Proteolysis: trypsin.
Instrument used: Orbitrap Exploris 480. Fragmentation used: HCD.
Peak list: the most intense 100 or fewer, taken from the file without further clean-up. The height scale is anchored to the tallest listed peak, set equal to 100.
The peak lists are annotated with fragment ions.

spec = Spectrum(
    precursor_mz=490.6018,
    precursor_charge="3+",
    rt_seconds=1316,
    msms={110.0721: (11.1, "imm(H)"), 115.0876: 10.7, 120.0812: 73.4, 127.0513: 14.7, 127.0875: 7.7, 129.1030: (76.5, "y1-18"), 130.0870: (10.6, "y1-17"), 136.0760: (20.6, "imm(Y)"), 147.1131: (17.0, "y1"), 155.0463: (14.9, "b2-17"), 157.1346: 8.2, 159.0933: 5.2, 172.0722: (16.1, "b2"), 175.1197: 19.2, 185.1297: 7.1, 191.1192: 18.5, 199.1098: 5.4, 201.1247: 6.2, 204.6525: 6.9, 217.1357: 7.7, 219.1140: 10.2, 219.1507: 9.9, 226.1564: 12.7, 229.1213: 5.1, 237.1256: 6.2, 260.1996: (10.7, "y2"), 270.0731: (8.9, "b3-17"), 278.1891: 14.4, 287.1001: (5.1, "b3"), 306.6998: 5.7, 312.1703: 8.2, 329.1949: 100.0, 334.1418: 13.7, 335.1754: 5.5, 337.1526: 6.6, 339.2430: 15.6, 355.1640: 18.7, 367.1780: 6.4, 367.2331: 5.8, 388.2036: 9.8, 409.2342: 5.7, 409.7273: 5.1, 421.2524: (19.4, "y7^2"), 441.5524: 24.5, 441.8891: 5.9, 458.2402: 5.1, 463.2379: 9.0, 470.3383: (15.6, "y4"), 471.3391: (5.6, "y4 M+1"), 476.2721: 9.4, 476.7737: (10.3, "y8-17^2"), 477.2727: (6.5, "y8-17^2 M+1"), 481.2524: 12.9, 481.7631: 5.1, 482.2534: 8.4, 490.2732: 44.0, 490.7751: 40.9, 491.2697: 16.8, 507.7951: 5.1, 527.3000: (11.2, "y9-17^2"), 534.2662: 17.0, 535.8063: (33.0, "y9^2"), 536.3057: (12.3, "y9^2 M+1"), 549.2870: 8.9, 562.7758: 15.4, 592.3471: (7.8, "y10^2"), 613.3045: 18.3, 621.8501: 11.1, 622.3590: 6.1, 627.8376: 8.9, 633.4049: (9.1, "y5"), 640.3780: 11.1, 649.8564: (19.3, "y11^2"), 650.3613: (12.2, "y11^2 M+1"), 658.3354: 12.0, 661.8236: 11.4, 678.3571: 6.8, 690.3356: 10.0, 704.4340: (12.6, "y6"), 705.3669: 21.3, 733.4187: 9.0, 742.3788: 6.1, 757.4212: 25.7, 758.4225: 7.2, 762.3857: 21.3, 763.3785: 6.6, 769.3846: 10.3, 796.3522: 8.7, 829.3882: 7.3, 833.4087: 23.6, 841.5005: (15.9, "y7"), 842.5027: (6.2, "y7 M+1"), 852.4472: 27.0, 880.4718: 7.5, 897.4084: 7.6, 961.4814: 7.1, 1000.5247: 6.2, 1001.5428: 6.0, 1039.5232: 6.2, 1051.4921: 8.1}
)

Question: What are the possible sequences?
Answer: {"GNDLTQHAYPLLK": 0.99}
Probably mixed in: FADIAGAMGK, 2+, precursor 490.75. Ions: 219.1140 -> b2 | 334.1418 -> b3 | 335.1754 -> y3 | 463.2379 -> y5 | 762.3857 -> y8